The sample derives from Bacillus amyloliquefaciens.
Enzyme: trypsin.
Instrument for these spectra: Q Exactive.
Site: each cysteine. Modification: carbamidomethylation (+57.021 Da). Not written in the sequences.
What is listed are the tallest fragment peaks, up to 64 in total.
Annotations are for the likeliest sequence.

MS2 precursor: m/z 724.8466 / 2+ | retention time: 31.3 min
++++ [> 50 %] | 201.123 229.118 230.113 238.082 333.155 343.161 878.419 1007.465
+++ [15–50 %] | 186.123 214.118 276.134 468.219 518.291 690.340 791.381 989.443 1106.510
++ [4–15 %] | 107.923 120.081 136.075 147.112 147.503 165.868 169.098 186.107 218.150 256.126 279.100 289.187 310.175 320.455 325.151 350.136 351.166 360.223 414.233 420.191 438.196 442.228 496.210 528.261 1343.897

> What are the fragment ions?
y1 +K = 147.112 | y2 +A = 218.150 | y3 +A = 289.187 | y4 +A = 360.223 | y6 +SA = 518.291 | y8 +GD = 690.340 | y9 +T = 791.381 | y10 +S = 878.419 | y11 +E = 1007.465 | b2 +DL = 229.118 | b3 +N = 343.161 | b4 +V = 442.228 | y5-NH3 = 414.233 | y11-H2O = 989.443 | b3-H2O = 325.151 | a2 = 201.123 | internal-NV-CO = 186.123 | internal-NV = 214.118 | internal-SAA = 230.113

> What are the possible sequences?
DLNVESTGDSAAAAK
Conf.: confident
Next best: n/a

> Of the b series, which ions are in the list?
b2, b3 and b4.

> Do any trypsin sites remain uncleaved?
No.

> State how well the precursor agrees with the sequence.
Theoretical m/z = 724.8468, thus error = -0.3 ppm.

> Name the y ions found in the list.
y1, y2, y3, y4, y6, y8, y9, y10 and y11.